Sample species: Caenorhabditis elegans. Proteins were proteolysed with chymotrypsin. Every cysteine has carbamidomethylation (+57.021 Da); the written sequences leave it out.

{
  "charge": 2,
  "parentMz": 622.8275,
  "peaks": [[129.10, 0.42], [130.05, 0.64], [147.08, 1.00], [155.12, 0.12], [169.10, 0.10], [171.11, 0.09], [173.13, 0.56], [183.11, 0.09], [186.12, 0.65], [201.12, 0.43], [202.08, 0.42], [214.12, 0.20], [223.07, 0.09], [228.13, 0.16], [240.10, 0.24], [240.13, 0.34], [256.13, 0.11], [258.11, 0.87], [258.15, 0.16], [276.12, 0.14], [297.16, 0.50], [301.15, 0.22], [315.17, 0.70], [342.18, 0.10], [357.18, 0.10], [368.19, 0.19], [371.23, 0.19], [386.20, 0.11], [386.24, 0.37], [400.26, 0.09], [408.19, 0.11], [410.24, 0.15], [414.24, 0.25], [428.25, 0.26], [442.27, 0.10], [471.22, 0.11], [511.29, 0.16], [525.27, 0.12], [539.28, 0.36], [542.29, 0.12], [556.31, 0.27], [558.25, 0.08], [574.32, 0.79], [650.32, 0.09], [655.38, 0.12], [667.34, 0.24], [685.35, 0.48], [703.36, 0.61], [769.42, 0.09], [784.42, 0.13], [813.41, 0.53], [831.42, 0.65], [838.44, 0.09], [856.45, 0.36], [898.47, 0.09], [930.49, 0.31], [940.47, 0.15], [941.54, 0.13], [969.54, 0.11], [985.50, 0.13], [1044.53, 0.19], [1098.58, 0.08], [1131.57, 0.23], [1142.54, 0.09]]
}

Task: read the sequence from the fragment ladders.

Precursor m/z = 622.8275, charge = 2+, neutral mass = 1243.640 Da.

With water plus a proton (19.018) as the starting point, the y ladder from the C-terminus reads:
y1 147.08: +128.06 = Q
y2 276.12: +129.04 = E
y 574.32: +298.20 = a gap (residues unknown)
y 703.36: +129.04 = E
y 831.42: +128.06 = Q
y 930.49: +99.07 = V
y 1044.53: +114.04 = N
y 1131.57: +87.04 = S
Last y ion to whole peptide (MH+): 113.08 = L/I

b series, N-terminal residue first, counted from a proton (1.007):
b2 201.12: +200.11 = a gap that fits L/I + S, or T + V (order open)
b3 315.17: +114.05 = N
b4 414.24: +99.07 = V
b5 542.29: +128.05 = Q
b 856.45: +314.16 = a gap that fits K + W (order open)
b 969.54: +113.09 = L/I
b 1098.58: +129.04 = E
Subtract the last b ion from the whole peptide (MH+, less water): 128.06 = Q

Between the cleavages of b 856.45 and y 574.32, by the precursor mass: 185.12 = a gap that fits G + K (order open)

These singly charged ions give only part of the sequence: LSNVQE<gap 185.12>LEQ. Read L as L or I.

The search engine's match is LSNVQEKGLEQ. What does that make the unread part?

185.12: KG, 185.116 by calculation
Peptide mass: 1243.641 Da (calculated).

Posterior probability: 0.99
Peak assignments: [(147.08, "y1"), (258.11, "y2-H2O"), (574.32, "y5"), (315.17, "b3"), (186.12, "internal KG"), (831.42, "y7"), (130.05, "y1-NH3"), (703.36, "y6"), (173.13, "a2"), (813.41, "y7-H2O"), (297.16, "b3-H2O"), (685.35, "y6-H2O"), (201.12, "b2"), (202.08, "internal SN"), (386.24, "a4"), (856.45, "b8"), (240.13, "internal EK-H2O"), (930.49, "y8"), (556.31, "y5-H2O"), (428.25, "internal EKGL"), (414.24, "b4"), (1131.57, "y10"), (301.15, "internal SNV"), (214.12, "internal NV"), (1044.53, "y9"), (368.19, "internal QEK-H2O"), (258.15, "internal EK"), (228.13, "internal VQ"), (276.12, "y2"), (941.54, "a9"), (542.29, "b5"), (525.27, "b5-NH3"), (386.20, "internal QEK"), (969.54, "b9"), (471.22, "internal NVQE"), (357.18, "internal VQE"), (342.18, "internal NVQ"), (183.11, "b2-H2O"), (838.44, "b8-H2O"), (171.11, "internal GL"), (1098.58, "b10")]